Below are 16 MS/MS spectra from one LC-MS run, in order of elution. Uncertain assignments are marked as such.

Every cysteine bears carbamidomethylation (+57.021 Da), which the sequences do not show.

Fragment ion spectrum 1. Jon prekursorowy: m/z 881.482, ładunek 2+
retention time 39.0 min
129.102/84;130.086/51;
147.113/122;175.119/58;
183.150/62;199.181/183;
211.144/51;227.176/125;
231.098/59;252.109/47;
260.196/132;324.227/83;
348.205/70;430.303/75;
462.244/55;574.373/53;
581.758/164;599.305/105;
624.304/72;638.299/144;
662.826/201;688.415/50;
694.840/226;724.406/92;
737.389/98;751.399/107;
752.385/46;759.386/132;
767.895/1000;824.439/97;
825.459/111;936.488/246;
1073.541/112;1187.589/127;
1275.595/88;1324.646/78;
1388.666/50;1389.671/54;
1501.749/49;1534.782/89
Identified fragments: y1 +K (147.113), y2 +I (260.196), y4 +GL (430.303), y6 +MY (724.406), y8 +PD (936.488), y9 +H (1073.541), y10 +N (1187.589), y11 +H (1324.646), y11^2 (662.826), y13 +PL (1534.782), y13^2 (767.895), y14^2 +L (824.439), b2 +IL (227.176), b3 +P (324.227), b5 +LH (574.373), b6 +N (688.415), b12 (1388.666), b12^2 (694.840), b13 +L (1501.749), y1-18 (129.102), y1-17 (130.086), y13-17^2 (759.386), a2 (199.181), internal LP-28 (183.150), internal LP (211.144), internal HN (252.109), internal PLH (348.205), internal PLHN (462.244), internal PLHNH (599.305), b12+i (1389.671)
Peptide: ILPLHNHPDMYGLIK at M+1 [near certain, 99%]
Calculated mass: 1759.9443 Da; Source protein: 2-aminoethanethiol dioxygenase (PSYICH_LOCUS7308, A0A9P0GE01); Precursor neutral mass: 1760.949 Da (M+1 peak)

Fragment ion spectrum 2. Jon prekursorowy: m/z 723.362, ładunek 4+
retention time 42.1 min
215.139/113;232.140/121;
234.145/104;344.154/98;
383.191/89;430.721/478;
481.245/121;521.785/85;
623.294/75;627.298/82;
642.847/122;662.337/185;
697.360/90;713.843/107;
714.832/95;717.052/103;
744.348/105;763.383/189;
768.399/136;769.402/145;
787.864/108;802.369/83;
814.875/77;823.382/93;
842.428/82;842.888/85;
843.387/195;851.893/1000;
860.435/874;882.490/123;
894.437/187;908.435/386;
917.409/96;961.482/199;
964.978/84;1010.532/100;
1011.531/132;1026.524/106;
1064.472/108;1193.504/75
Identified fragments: y2 +SK (234.145), y6 (662.337), y7 +T (763.383), y8 +P (860.435), y8^2 (430.721), y9 +T (961.482), y9^2 (481.245), b3 +TNQ (344.154), b13^2 (744.348), b14^2 +S (787.864), b15^2 +A (823.382), b16^2 +G (851.893), b17^2 +I (908.435), b18^2 +L (964.978), y8-18 (842.428), b15-17^2 (814.875), b16-18^2 (842.888), b16-17^2 (843.387), internal LT (215.139), internal PTGEIE (627.298)
Peptide: TNQLDLEHGHVDQSAGILTPTGEIESK at M+1 [very likely, 90%]
Calculated mass: 2888.4152 Da; Source protein: Moesin/ezrin/radixin homolog 1 (PSYICH_LOCUS12471, A0A9P0D1A4); Precursor neutral mass: 2889.419 Da (M+1 peak)

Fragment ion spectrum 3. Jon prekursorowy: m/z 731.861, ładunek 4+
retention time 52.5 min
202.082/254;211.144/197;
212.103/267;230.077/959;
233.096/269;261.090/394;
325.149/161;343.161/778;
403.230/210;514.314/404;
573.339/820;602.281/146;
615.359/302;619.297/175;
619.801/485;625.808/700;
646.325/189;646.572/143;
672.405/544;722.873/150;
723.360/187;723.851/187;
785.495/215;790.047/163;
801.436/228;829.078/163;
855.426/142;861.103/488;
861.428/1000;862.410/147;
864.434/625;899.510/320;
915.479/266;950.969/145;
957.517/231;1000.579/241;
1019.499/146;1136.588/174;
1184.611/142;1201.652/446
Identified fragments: y4 (514.314), y5 +T (615.359), y6 +W (801.436), y7 +N (915.479), y16^2 (950.969), y17^2 +H (1019.499), y21^3 (829.078), y22^3 +P (861.428), b2 +ND (230.077), b3 +L (343.161), b3-18 (325.149), a2 (202.082)
Peptide: NDLPVQGYHGVQGLWDTQ[Deamidated]NWTPNKR [long shot, 30%]; NDLPVQGYHGVQ[Deamidated]GLWDTQNWTPNKR [long shot, 30%]; NDLPVQGYHGVQGLWDTQNWTPNKR at M+1 [long shot, 20%]
Precursor neutral mass: 2923.415 Da

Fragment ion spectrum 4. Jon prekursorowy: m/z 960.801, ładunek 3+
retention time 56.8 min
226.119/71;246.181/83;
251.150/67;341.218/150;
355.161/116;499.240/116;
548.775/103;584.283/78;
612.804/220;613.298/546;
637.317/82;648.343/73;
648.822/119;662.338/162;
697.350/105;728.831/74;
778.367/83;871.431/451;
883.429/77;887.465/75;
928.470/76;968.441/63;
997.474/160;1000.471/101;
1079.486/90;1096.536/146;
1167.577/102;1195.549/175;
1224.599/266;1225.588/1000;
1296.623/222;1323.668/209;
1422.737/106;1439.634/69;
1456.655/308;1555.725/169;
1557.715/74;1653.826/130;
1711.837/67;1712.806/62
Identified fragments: y2 +VK (246.181), y5 +FDE (637.317), y7 +PH (871.431), y8 +E (1000.471), y10 +PQ (1225.588), y10^2 (613.298), y11 +A (1296.623), y11^2 (648.822), y12 +C (1456.655), y12^2 (728.831), y13 +V (1555.725), y13^2 (778.367), b7 (697.350), b8 +W (883.429), b9 +N (997.474), b9^2 (499.240), b10 +V (1096.536), b10^2 (548.775), b11 +A (1167.577), b12 +G (1224.599), b12^2 (612.804), b13 +V (1323.668), b13^2 (662.338), b14 +V (1422.737), y12-17 (1439.634), b5-18^2 (226.119), internal PQE (355.161)
Peptide: KAPDGDIWNVAGVVCAPQEPHFDEVK at M+2 [near certain, 99%]
Calculated mass: 2877.3756 Da; Source protein: Cysteine proteinase (PSYICH_LOCUS10992, A0A9P0D6J4); Precursor neutral mass: 2879.381 Da (M+2 peak)

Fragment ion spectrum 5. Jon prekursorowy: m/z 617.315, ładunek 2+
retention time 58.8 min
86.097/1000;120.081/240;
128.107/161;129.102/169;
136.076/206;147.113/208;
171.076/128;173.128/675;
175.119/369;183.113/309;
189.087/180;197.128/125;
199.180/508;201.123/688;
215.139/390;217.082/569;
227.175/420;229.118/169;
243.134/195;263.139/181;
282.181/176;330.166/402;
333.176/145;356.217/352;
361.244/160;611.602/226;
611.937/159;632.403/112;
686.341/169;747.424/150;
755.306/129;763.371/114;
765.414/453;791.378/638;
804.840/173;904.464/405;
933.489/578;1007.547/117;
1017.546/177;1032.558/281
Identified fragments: y1 +K (147.113), y3 +GE (333.176), y7 (791.378), y8 +L (904.464), y9 +L (1017.546), b2 +TD (217.082), b3 +L (330.166), y1-18 (129.102), a2 (189.087), imm L/I (86.097)
Peptide: TDLLS[Formyl]TLEGEK [likely, 65%]; TDLLST[Formyl]LEGEK [long shot, 25%]
Source protein: Myosin heavy chain, muscle (PSYICH_LOCUS1747, A0A9P0CBR1); Precursor neutral mass: 1232.615 Da

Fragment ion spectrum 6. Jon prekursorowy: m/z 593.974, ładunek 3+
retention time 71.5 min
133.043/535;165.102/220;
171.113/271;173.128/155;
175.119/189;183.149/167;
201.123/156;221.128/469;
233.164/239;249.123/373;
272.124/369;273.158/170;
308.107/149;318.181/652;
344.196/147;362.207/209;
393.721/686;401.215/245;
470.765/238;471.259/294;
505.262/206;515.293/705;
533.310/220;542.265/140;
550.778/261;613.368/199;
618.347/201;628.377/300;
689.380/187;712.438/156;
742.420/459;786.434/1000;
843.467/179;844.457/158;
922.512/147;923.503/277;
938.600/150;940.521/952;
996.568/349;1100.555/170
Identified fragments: y1 +R (175.119), y5 (533.310), y8 +TN[Ammonia-loss]L (844.457), y9^2 +P (471.259), b2 +LG (171.113), b3 +F (318.181), y5-18 (515.293), y6-18 (628.377), y9-18 (923.503), y10-18^2 (542.265), internal FLT-18 (344.196), internal FLT (362.207), imm C(cam) (133.043)
Peptide: LGFLTFCPTN[Ammonia-loss]LGTTVR [toss-up, 40%]
Precursor neutral mass: 1778.900 Da

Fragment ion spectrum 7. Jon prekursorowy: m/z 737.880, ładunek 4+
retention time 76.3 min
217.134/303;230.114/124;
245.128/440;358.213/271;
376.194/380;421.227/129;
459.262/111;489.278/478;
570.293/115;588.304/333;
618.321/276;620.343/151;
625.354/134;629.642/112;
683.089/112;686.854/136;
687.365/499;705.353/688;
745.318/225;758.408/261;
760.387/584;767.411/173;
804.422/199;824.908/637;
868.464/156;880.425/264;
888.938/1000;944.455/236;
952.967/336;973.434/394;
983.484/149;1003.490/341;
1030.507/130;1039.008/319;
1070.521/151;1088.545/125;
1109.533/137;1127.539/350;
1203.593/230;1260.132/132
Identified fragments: y3 +SNR (376.194), y4 +L (489.278), y5 +E (618.321), y6 +S (705.353), y7 +V (804.422), y11^2 (686.854), y12^2 +F (760.387), y13^2 +E (824.908), y14^2 +Q (888.938), y15^2 +Q (952.967), y16^2 +T (1003.490), y17^2 +A (1039.008), y18^2 +V (1088.545), y20^2 +TE (1203.593), y21^2 +L (1260.132), y14-17^2 (880.425), y15-17^2 (944.455), internal PF-28 (217.134), internal TQ (230.114), internal PF (245.128), internal LPF (358.213), internal PFLT (459.262), internal PFLTE (588.304)
Peptide: ALPFLTEVATQQEFRPWEVSELSNR at M+1 [near certain, 99%]
Calculated mass: 2946.4876 Da; Source protein: Cytochrome b-c1 complex subunit 2, mitochondrial (PSYICH_LOCUS1411, A0A9P0G6Y1); Precursor neutral mass: 2947.491 Da (M+1 peak)

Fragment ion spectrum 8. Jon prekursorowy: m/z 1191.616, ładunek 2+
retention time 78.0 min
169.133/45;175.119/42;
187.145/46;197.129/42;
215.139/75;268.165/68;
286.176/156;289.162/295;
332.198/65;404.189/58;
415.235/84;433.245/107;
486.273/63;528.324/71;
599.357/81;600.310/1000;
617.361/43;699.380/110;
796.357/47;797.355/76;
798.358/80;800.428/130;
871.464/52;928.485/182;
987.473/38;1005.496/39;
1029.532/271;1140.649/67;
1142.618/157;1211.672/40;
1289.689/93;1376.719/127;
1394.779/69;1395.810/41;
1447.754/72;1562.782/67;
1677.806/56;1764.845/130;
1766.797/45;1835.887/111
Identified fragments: y1 +R (175.119), y3 +GG (289.162), y4 +D (404.189), y6 +PV (600.310), y7 +V (699.380), y8 +T (800.428), y9 +A (871.464), y10 +G (928.485), y11 +T (1029.532), y12 +I (1142.618), y13 +F (1289.689), y14 +S (1376.719), y15 +A (1447.754), y16 +D (1562.782), y17 +D (1677.806), y18 +S (1764.845), y19 +A (1835.887), b2 +TI (215.139), b3 +A (286.176), b4 +F (433.245), b6 +LA (617.361), b10 (1005.496), b2-18 (197.129), b3-18 (268.165), b4-18 (415.235), b6-18 (599.357), b10-18 (987.473), a2 (187.145), internal IAF (332.198)
Peptide: TIAFLASDDASFITGATVPVDGGR at M+1 [very likely, 90%]
Calculated mass: 2380.1911 Da; Source protein: Ketoreductase domain-containing protein (PSYICH_LOCUS14871, A0A9P0GHW1); Precursor neutral mass: 2381.217 Da (M+1 peak)

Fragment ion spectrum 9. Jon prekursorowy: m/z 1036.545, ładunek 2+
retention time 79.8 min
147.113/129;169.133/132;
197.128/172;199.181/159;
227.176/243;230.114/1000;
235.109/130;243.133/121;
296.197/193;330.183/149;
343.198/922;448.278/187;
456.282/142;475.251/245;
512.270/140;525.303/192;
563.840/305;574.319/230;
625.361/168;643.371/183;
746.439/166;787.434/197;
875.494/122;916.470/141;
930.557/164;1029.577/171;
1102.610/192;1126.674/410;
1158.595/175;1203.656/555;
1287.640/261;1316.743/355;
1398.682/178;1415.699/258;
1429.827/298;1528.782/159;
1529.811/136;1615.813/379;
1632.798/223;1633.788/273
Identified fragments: y1 +K (147.113), y4 +DNV (475.251), y5 +V (574.319), y7 +NV (787.434), y8 +E (916.470), y10 +EL (1158.595), y11 +E (1287.640), y12 +Q (1415.699), y13 +L (1528.782), y14 +S (1615.813), b2 +TQ (230.114), b3 +L (343.198), b4 +L (456.282), y12-17 (1398.682), b5-18 (525.303), internal LL-28 (199.181), internal LL (227.176), internal EL (243.133)
Peptide: TQLLSLQEELENVVDNVK at M+1 [very likely, 90%]
Calculated mass: 2070.0845 Da; Source protein: DUF4795 domain-containing protein (PSYICH_LOCUS5721, A0A9P0CRY5); Precursor neutral mass: 2071.075 Da (M+1 peak)

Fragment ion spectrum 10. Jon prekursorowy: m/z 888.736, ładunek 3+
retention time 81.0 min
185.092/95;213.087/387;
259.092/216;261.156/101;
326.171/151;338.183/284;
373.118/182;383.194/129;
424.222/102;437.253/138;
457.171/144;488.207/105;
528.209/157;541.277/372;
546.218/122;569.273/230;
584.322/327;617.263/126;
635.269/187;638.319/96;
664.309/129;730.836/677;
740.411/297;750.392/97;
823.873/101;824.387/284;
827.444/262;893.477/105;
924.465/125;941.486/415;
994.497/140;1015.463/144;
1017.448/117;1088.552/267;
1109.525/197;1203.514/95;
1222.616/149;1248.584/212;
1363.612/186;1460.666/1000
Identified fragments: y5 (664.309), y7 +FI (924.465), y10 +YFE (1363.612), y11 +P (1460.666), y11^2 (730.836), b11 (1203.514)
Peptide: LLEEEDSGNDTPYFEFIESCLR at M+1 [toss-up, 45%]
Precursor neutral mass: 2663.186 Da (M+1 peak)

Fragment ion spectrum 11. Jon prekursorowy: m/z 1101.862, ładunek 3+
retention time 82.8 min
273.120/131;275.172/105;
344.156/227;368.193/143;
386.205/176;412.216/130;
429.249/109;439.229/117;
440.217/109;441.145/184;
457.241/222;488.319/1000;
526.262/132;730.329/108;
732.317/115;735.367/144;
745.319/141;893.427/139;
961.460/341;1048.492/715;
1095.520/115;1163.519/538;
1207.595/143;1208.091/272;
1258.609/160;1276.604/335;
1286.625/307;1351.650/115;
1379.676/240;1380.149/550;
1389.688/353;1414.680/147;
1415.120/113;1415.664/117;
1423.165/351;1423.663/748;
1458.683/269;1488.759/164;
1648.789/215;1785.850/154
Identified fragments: y6 (735.367), y8 +PE (961.460), y9 +S (1048.492), y10 +D (1163.519), y11 +I (1276.604), y12 +L (1389.688), y13 +V (1488.759), y14 +C (1648.789), y15 +H (1785.850), y15^2 (893.427), y21^2 (1207.595), y23^2 +GT (1286.625), y26^2 +SGE (1423.165), y27^2 +A (1458.683), b4 (386.205), b5 +A (457.241), b4-18 (368.193), b5-18 (439.229), b5-17 (440.217), b6-18 (526.262), a5 (429.249), p-17^3 (1095.520), internal GSQ (273.120), internal GSQA (344.156), y21^2+i (1208.091), y26^2+i (1423.663)
Peptide: LGSQASGEGTGMLDVLHCVLIDSPEALNMMR at M+2 [very likely, 90%]
Calculated mass: 3300.5611 Da; Source protein: Ryanodine receptor (PSYICH_LOCUS13587, A0A9P0D3I1); Precursor neutral mass: 3302.564 Da (M+2 peak)

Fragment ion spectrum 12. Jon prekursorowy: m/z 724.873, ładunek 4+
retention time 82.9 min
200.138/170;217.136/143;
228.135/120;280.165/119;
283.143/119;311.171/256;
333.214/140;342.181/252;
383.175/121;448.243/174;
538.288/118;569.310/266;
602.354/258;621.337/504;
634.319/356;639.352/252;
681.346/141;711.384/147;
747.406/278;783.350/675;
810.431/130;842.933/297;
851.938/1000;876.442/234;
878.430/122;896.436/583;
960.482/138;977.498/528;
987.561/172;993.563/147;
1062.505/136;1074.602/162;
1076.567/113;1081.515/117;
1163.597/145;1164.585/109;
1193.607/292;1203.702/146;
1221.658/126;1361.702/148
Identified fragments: y3 +SVK (333.214), y4 +D (448.243), y5 +W (634.319), y6 +L (747.406), y7 +E (876.442), y8 +T (977.498), y9 +V (1076.567), y10 +S (1163.597), y12 +PT (1361.702), y12^2 (681.346), y15^2 +PPF (851.938), b7 (783.350), b8 +L (896.436), b11 +PSL (1193.607), y8-17 (960.482), y15-18^2 (842.933), b7-18^2 (383.175), b8-18 (878.430), b10-18 (1062.505), internal PPF (342.181), internal PPTEL (538.288), internal PSLPPF (639.352)
Peptide: KDDPPTELPSLPPFPTSVTELWDSVK at M+1 [very likely, 90%]
Calculated mass: 2894.4590 Da; Source protein: MICOS complex subunit (PSYICH_LOCUS14930, A0A9P0GNQ3); Precursor neutral mass: 2895.463 Da (M+1 peak)

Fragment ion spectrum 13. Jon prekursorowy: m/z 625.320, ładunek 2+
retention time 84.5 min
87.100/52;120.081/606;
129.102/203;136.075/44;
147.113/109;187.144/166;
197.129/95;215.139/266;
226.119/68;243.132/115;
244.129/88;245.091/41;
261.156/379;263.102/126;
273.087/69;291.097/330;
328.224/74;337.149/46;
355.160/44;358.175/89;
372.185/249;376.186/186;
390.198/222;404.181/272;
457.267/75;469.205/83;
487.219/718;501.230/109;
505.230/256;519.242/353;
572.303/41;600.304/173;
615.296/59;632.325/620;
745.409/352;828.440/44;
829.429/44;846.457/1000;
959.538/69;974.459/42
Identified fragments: y1 +K (147.113), y2 +N (261.156), y3 +E (390.198), y4 +E (519.242), y5 +L (632.325), y6 +I (745.409), y7 +T (846.457), y8 +I (959.538), b2 +[Formyl]-DF (291.097), b3 +I (404.181), b4 +T (505.230), y1-18 (129.102), y2-17 (244.129), y3-18 (372.185), y4-18 (501.230), y5-17 (615.296), y7-18 (828.440), y7-17 (829.429), b2-18 (273.087), b4-18 (487.219), b5-18 (600.304), a2 (263.102), a3 (376.186), internal IT-28 (187.144), internal IT-18 (197.129), internal IT (215.139), internal LE (243.132), internal ITI (328.224), internal TILE (457.267), imm F (120.081)
Peptide: [Formyl]-DFITILEENK [very likely, 90%]
Calculated mass: 1248.6238 Da; Source protein: Uncharacterized protein (PSYICH_LOCUS2493, A0A9P0CHA6); Precursor neutral mass: 1248.625 Da

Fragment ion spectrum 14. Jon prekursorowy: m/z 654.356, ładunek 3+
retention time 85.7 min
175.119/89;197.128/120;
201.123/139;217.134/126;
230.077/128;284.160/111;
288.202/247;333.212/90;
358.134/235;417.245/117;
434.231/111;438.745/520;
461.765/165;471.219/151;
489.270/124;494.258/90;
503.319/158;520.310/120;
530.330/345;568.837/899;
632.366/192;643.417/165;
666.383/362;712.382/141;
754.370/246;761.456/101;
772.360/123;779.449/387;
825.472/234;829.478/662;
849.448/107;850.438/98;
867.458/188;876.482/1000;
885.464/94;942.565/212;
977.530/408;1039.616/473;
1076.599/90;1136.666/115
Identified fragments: y3 +SVK (333.212), y5 +GL (503.319), y6 +E (632.366), y8 +PF (876.482), y8^2 (438.745), y9 +T (977.530), y9^2 (489.270), y10 +V (1076.599), b2 +N[Deamidated]N (230.077), b3 +Q (358.134), b4 +I (471.219), b8 (885.464), b7-18 (754.370), b8-18 (867.458)
Peptide: N[Deamidated]NQISLTLVTPFEGLSVK [likely, 70%]; NN[Deamidated]QISLTLVTPFEGLSVK [long shot, 30%]
Source protein: Apolipophorin (PSYICH_LOCUS3168, A0A9P0CET2); Precursor neutral mass: 1960.046 Da

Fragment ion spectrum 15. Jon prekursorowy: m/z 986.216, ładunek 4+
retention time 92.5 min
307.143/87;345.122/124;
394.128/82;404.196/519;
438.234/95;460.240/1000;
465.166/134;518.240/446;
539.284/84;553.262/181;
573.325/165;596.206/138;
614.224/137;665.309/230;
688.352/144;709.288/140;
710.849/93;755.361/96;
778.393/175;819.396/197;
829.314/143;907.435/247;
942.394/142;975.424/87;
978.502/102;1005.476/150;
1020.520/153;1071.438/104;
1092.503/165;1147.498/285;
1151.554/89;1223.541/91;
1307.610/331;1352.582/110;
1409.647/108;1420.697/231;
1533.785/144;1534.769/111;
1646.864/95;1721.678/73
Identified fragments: y4 (460.240), y5 +I (573.325), y6 +D (688.352), y7 +M (819.396), y8 +W (1005.476), y9 +S (1092.503), y10 +M (1223.541), y11 +E (1352.582), y21^2 (1147.498), b5 (438.234), b6 +D (553.262), b13 (1307.610), b14 +L (1420.697), b15 +L (1533.785), b16 +I (1646.864), internal PCS (345.122), internal PCSPGD (614.224)
Peptide: GPSPVDPNTIVDDLLIPCSPGDSGAIEMSWMDIPSEK at M+2 [very likely, 90%]
Calculated mass: 3938.8264 Da; Source protein: vesicle-fusing ATPase (PSYICH_LOCUS7546, A0A9P0CSH2); Precursor neutral mass: 3940.835 Da (M+2 peak)

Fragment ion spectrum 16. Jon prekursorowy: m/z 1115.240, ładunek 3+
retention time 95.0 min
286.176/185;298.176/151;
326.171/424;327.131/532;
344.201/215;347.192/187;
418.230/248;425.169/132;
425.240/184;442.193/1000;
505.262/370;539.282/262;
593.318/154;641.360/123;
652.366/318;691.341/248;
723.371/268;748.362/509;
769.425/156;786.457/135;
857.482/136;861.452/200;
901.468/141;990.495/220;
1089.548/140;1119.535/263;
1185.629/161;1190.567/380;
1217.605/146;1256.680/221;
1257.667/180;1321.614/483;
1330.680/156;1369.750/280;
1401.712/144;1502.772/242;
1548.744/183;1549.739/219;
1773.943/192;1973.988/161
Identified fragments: y3 +AEK (347.192), y4 +A (418.230), y5 +S (505.262), y6 +W (691.341), y7 +G (748.362), y8 +L (861.452), y9 +E (990.495), y10 +E (1119.535), y11 +A (1190.567), y12 +M (1321.614), y14 +NI (1548.744), b7 (786.457), b8 +A (857.482), b11 +AQE (1185.629), b12 +A (1256.680), b13 +L (1369.750), b6-17 (641.360), b7-17 (769.425), internal LPD (326.171), internal PDIV (425.240), internal PDIVN (539.282), internal PDIVNI (652.366), y14+i (1549.739)
Peptide: LAFLNVQAAQEALPDIVNIMAEELGWSAAEK at M+2 [toss-up, 60%]; LAFLNVQAAQEALPDIVN[Deamidated]IMAEELGWSAAEK at M+1 [long shot, 35%]
Source protein: Glycerol-3-phosphate dehydrogenase (PSYICH_LOCUS5953, A0A9P0CNW8); Precursor neutral mass: 3342.698 Da (M+2 peak)

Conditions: In terms of species, the sample is from Psylliodes chrysocephalus. Enzyme used for proteolysis: trypsin. The fragmentation method was HCD, and the measurements were made on Q Exactive.